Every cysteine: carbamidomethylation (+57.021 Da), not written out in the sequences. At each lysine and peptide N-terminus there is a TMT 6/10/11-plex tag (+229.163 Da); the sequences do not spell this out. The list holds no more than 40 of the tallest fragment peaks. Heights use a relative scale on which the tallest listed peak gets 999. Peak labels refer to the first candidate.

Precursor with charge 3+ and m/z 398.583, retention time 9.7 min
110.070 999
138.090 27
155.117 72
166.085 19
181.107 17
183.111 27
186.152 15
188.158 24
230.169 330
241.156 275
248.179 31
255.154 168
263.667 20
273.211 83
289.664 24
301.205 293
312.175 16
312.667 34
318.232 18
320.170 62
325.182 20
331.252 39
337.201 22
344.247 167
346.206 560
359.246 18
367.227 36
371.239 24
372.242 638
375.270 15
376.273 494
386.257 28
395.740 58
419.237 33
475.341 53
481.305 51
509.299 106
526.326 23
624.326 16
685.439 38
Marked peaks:
110.070	imm H
230.169	cleaved tag
255.154	b(3)++
273.211	a(1)
301.205	b(1)
344.247	a(2)
359.246	y(1)-NH3
372.242	b(2)
376.273	y(1)
475.341	y(2)
481.305	a(3)
509.299	b(3)
685.439	y(4)
Suggested sequence: AAHN[Ammonia-loss]LVK
Assignment confidence: uncertain

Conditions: The proteins underwent trypsin digestion. How were the ions fragmented? By HCD.